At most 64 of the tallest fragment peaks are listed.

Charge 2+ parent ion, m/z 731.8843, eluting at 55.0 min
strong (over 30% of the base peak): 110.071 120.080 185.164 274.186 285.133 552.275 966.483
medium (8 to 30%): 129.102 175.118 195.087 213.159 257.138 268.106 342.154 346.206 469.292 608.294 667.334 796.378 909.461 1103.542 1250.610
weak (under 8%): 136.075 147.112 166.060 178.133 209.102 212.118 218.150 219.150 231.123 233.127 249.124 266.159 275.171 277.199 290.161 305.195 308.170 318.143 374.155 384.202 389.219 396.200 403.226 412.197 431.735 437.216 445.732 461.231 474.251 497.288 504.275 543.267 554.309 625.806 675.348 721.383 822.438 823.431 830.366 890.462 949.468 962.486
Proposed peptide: IVFHGLEYTEVR (0.99)
Elemental formula: C68H103N17O19
Monoisotopic mass: 1461.7616 Da
Share of listed intensity explained: 76%
From protein: Polyribonucleotide nucleotidyltransferase (pnp, A0A0K2GJQ2)
Residues: 293-304
Measured neutral mass: 1461.754 Da
Peaks accounted for: y1 +R at 175.118, y2 +V at 274.186, y3 +E at 403.226, y4 +T at 504.275, y5 +Y at 667.334, y6 +E at 796.378, y7 +L at 909.461, y8 +G at 966.483, y9 +H at 1103.542, y9²⁺ at 552.275, y10 +F at 1250.610, y10²⁺ at 625.806, y11²⁺ +V at 675.348, b2 +IV at 213.159, b4 +FH at 497.288, b5 +G at 554.309, y9-H2O²⁺ at 543.267, a2 at 185.164, a4 at 469.292, int HG at 195.087, int FH-CO at 257.138, int FH at 285.133, int HGL at 308.170, int FHG at 342.154, int VFH at 384.202, H immonium at 110.071, F immonium at 120.080, Y immonium at 136.075
Apparently also in the isolation window: KHHAPYGVFEGM(ox)TIFDAGAK, charge 3, m/z 731.35; its peaks: y1 at 147.112, y2 at 218.150, b2 at 266.159, y3 at 275.171, y4 at 346.206, y5 at 461.231, b4 at 474.251, y7 at 721.383, b8 at 890.462

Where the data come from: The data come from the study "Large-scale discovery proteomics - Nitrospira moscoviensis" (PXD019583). Organism of origin: Nitrospira moscoviensis. Recorded for this sample: run type: fraction series; strain: M-1; genome: NZ_CP011801.1; material: cells; medium: NOB mineral salts medium with nitrite; setting: membrane bioreactor, steady state; extract: soluble protein fraction, high pH reversed-phase fractionated; fraction: high pH fraction 6. enzyme=trypsin. Spectra from Q Exactive.